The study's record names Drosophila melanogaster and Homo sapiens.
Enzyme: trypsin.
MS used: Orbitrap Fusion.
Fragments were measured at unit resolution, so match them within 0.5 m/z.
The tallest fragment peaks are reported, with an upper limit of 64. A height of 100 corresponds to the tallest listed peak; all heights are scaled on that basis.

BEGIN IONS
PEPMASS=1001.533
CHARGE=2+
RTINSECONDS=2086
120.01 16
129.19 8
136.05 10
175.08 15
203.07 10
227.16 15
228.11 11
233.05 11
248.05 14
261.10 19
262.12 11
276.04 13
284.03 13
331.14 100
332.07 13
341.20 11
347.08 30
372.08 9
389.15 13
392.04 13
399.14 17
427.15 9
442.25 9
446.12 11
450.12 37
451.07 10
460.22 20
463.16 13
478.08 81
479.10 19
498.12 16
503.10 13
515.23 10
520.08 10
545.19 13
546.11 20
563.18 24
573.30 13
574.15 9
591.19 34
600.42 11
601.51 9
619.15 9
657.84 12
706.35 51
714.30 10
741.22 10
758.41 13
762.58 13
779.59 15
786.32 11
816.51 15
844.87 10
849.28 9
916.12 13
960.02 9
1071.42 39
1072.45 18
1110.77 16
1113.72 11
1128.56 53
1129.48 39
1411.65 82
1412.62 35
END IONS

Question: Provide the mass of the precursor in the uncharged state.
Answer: 2001.051 Da, the result of (m/z minus 1.00728) times 2.

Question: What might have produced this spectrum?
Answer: MAQFIPWGPTSIQVALSR [0.99]

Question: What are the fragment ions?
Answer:
175.08 y1
262.12 y2
446.12 y4
545.19 y5
786.32 y7
1071.42 y10
1128.56 y11
657.84 y12++
1411.65 y13
706.35 y13++
203.07 b2
331.14 b3
478.08 b4
591.19 b5
460.22 b4-H2O
573.30 b5-H2O
450.12 a4
563.18 a5
120.01 Imm-F
479.10 b4 isotope
1072.45 y10 isotope
1412.62 y13 isotope